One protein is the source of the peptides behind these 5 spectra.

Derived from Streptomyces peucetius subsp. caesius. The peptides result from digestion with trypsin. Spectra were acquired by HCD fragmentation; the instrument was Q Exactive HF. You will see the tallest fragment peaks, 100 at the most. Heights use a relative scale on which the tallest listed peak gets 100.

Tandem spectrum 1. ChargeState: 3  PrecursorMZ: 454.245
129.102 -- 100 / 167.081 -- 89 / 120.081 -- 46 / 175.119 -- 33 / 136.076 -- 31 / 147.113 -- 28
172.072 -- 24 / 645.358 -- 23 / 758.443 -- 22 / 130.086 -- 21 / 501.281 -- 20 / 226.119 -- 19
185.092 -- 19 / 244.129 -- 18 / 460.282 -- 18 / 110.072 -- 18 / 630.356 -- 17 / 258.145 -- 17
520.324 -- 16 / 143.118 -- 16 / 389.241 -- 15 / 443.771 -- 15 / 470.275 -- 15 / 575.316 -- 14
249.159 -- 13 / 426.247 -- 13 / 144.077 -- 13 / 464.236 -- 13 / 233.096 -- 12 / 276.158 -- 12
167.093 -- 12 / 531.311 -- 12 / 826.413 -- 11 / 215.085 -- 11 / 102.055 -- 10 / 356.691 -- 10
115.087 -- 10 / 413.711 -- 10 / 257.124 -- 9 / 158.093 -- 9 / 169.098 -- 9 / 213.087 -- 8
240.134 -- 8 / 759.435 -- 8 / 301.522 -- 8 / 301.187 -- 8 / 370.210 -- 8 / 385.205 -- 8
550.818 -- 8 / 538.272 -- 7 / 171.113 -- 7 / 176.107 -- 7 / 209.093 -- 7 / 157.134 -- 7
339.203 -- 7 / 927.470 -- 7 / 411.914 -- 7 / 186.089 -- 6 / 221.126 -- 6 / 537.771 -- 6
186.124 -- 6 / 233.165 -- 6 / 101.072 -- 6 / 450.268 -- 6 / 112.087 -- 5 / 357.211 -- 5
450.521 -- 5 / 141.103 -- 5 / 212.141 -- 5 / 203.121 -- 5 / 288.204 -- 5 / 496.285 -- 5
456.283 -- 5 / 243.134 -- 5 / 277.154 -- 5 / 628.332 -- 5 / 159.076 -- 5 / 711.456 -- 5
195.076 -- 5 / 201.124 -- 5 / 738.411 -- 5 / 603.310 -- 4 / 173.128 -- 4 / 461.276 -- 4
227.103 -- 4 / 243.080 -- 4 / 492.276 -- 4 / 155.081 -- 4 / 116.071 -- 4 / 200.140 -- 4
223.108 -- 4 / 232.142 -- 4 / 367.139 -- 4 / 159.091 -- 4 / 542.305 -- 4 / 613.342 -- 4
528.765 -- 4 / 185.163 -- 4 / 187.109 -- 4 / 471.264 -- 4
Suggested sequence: EMVDKINAALEK - very high, 99%
Annotated peaks:
102.055: a1
129.102: y1-H2O
130.086: y1-NH3
147.113: y1
233.096: a2
243.080: b2-H2O
257.124: int. NAA
258.145: y2-H2O
276.158: y2
370.210: int. INAA
389.241: y3
443.771: y8 2+
456.283: int. VDKI
460.282: y4
492.276: y9-H2O 2+
501.281: y9 2+
531.311: y5
542.305: y10-NH3 2+
550.818: y10 2+
628.332: y6-NH3
645.358: y6
758.443: y7

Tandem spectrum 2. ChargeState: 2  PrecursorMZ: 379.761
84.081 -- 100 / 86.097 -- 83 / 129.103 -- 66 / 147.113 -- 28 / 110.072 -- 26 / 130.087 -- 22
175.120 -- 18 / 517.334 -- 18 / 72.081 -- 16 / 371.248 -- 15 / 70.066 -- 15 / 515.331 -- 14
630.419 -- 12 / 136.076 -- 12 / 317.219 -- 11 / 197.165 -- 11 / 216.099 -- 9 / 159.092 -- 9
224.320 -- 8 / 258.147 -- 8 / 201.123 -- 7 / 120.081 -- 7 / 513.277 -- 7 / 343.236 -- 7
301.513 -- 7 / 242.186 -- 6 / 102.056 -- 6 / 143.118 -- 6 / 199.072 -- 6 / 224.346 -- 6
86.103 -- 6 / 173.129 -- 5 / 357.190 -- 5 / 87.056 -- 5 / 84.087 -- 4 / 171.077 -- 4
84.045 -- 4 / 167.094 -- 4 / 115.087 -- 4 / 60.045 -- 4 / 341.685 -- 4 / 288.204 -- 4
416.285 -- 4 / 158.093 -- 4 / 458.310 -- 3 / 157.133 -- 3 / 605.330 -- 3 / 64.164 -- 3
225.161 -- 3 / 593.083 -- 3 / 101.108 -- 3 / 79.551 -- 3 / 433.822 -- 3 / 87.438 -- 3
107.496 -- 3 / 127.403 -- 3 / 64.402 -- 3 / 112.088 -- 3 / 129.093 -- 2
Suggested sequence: KITVGIK - very high, 99%
Annotated peaks:
72.081: immonium V
84.081: immonium K-NH3
86.097: immonium L/I
101.108: a1
129.103: y1-H2O
130.087: y1-NH3
147.113: y1
225.161: b2-NH3
242.186: b2
258.147: int. TVG
317.219: y3
343.236: b3
371.248: parent-NH3 2+
416.285: y4
517.334: y5
630.419: y6

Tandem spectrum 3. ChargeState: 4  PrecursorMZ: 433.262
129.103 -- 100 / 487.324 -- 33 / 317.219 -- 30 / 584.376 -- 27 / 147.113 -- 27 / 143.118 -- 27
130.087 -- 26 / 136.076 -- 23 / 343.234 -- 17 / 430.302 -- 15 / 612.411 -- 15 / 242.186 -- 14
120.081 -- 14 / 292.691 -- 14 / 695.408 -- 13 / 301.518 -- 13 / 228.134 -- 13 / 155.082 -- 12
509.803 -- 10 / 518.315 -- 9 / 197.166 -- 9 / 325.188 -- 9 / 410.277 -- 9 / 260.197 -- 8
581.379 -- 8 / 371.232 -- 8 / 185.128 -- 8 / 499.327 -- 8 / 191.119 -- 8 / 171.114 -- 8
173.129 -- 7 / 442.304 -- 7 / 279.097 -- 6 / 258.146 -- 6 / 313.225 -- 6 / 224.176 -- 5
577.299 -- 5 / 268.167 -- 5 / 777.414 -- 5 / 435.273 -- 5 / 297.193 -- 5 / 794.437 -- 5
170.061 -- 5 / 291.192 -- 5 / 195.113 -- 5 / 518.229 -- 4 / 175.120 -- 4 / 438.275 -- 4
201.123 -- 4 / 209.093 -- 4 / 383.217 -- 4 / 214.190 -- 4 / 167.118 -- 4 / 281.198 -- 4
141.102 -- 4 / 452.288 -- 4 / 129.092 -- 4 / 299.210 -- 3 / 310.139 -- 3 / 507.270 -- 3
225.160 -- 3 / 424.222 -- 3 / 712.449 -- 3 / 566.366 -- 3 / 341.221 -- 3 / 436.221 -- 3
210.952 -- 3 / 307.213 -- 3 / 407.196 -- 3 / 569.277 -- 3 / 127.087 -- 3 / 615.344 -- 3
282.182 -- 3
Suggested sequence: KITVGIKYDQPGLGLK - very high, 99%
Annotated peaks:
127.087: int. PG-CO
129.103: y1-H2O
130.087: y1-NH3
136.076: immonium Y
143.118: int. GI-CO
147.113: y1
155.082: int. PG
171.114: int. GI
173.129: int. TV-CO
201.123: int. TV
214.190: a2
224.176: b2-H2O
225.160: b2-NH3
228.134: int. GLG
242.186: b2
258.146: int. TVG
260.197: y2
268.167: int. PGL
279.097: int. YD
292.691: y6 2+
299.210: y3-H2O
317.219: y3
325.188: int. PGLG
341.221: int. GLGL
343.234: b3
371.232: int. ITVG
407.196: int. KYD
430.302: y4
438.275: int. PGLGL
442.304: b4
452.288: b8 2+
487.324: y5
499.327: b5
509.803: b9 2+
584.376: y6
612.411: b6
695.408: y7-NH3

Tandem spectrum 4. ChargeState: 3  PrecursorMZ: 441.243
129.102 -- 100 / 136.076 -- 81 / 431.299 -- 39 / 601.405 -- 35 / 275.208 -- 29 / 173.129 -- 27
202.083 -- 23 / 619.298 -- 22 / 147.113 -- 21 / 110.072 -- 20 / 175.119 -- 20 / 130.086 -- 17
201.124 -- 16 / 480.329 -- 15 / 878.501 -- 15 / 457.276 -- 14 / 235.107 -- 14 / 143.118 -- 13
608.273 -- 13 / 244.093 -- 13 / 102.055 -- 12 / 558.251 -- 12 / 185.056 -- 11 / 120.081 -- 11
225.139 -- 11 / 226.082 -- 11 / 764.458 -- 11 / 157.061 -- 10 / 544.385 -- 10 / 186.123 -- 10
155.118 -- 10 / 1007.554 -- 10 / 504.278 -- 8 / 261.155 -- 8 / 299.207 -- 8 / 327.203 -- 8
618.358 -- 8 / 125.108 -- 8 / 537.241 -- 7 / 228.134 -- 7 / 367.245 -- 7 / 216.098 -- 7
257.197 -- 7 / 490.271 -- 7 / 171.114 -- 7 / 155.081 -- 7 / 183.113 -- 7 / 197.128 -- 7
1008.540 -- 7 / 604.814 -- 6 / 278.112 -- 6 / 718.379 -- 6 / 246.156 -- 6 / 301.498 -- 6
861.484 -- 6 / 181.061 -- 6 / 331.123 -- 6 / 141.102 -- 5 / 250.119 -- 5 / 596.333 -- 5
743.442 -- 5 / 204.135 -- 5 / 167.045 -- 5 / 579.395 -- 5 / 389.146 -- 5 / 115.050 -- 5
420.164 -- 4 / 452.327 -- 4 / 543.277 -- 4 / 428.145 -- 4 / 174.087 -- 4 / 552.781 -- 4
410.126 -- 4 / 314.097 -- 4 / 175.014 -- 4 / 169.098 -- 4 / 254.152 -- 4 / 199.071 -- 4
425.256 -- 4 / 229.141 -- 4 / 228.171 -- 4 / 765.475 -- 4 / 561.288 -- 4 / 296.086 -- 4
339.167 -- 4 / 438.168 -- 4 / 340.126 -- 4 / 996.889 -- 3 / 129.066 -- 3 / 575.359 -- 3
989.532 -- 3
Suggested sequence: LSNENYGIGVKK - very high, 99%
Annotated peaks:
102.055: immonium E
129.102: y1-H2O
130.086: y1-NH3
136.076: immonium Y
147.113: y1
173.129: a2
183.113: b2-H2O
201.124: b2
228.134: int. GIG
257.197: y2-H2O
275.208: y2
327.203: int. GIGV
331.123: int. SNE
431.299: y4
504.278: y9 2+
544.385: y5
552.781: y10-NH3 2+
558.251: b5
601.405: y6
604.814: y11 2+
764.458: y7
861.484: y8-NH3
878.501: y8
989.532: y9-H2O
1007.554: y9

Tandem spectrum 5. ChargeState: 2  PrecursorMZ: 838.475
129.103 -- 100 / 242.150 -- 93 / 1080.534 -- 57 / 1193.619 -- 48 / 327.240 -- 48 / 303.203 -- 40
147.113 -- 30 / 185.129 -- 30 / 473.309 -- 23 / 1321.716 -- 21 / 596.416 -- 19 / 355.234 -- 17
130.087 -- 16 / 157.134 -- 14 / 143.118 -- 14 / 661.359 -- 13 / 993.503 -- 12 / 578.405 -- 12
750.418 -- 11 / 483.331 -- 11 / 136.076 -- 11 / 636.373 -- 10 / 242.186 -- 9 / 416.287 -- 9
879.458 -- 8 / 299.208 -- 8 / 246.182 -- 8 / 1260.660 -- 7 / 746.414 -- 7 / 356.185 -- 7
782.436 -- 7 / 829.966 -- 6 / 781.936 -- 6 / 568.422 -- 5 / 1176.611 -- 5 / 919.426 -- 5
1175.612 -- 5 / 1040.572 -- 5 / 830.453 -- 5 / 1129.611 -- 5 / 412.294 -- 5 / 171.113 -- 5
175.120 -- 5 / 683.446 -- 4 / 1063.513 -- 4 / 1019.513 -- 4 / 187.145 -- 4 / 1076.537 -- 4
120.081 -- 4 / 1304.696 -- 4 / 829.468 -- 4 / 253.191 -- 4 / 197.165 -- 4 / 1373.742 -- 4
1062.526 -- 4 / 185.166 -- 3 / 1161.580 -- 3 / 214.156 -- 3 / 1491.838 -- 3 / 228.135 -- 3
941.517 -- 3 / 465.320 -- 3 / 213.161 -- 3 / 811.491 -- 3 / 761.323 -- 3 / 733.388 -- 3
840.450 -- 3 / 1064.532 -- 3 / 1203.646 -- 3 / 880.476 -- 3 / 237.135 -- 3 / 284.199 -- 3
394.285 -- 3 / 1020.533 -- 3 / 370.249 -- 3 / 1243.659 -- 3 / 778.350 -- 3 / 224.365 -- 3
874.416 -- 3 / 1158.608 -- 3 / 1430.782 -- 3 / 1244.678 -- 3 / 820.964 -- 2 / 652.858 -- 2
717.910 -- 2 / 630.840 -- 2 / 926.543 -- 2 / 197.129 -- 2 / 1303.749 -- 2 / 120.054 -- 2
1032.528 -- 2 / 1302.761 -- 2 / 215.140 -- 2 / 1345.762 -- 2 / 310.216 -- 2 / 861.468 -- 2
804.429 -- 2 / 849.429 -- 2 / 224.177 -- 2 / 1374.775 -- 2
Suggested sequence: LAGLKLSNENYGIGVK - very high, 99%
Annotated peaks:
129.103: y1-H2O
130.087: y1-NH3
136.076: immonium Y
143.118: int. GL-CO
147.113: y1
157.134: a2
171.113: int. GL
185.129: b2
214.156: a3
228.135: int. GIG
242.150: b3
242.186: int. LK
246.182: y2
299.208: int. GLK
303.203: y3
327.240: a4
355.234: b4
370.249: int. AGLK
412.294: int. GLKL
416.287: y4
465.320: b5-H2O
473.309: y5
483.331: b5
568.422: a6
578.405: b6-H2O
596.416: b6
630.840: b12 2+
636.373: y6
661.359: y12 2+
683.446: b7
717.910: y13 2+
733.388: y7-NH3
746.414: y14 2+
750.418: y7
781.936: y15 2+
782.436: y15 2+ M+1
829.468: parent-H2O 2+
829.966: parent-NH3 2+
879.458: y8
993.503: y9
1040.572: b10
1062.526: y10-H2O
1063.513: y10-NH3
1080.534: y10
1175.612: y11-H2O
1176.611: y11-H2O M+1
1193.619: y11
1203.646: b11
1260.660: b12
1304.696: y12-NH3
1321.716: y12
1373.742: b13

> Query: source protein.
Glutamate ABC transporter substrate-binding protein (OGH68_27325, A0ABY6ICR7).

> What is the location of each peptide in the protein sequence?
KITVGIK (40-46), KITVGIKYDQPGLGLK (40-55), LAGLKLSNENYGIGVK (216-231), LSNENYGIGVKK (221-232), EMVDKINAALEK (236-247).

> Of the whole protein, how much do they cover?
That is 45 of 280 residues, so 16%.